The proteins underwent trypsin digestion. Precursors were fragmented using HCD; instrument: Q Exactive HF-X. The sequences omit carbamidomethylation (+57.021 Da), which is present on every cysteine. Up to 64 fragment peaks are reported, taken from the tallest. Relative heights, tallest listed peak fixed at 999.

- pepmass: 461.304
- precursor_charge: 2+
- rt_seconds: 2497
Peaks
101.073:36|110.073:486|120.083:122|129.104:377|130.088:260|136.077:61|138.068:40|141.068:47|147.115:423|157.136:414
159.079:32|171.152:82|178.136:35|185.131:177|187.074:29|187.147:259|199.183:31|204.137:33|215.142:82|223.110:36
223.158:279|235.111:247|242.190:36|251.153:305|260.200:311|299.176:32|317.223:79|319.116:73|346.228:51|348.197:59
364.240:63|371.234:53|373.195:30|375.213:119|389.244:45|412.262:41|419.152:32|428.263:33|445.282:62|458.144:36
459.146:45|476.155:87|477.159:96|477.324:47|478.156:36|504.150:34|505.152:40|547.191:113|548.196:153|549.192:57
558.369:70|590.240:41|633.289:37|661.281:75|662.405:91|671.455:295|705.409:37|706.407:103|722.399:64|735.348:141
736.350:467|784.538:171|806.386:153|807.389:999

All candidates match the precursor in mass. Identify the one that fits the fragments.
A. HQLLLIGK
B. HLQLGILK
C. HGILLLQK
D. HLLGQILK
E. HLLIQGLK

E, sequence HLLIQGLK.

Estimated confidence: confident, 99%
Peak annotations:
147.115 → y1
260.200 → y2
317.223 → y3
445.282 → y4
558.369 → y5
671.455 → y6
784.538 → y7
251.153 → b2
364.240 → b3
477.324 → b4
662.405 → b6
129.104 → y1-H2O
130.088 → y1-NH3
242.190 → y2-H2O
346.228 → b3-H2O
223.158 → a2
299.176 → IQG internal
412.262 → LIQG internal
101.073 → Imm-Q
110.073 → Imm-H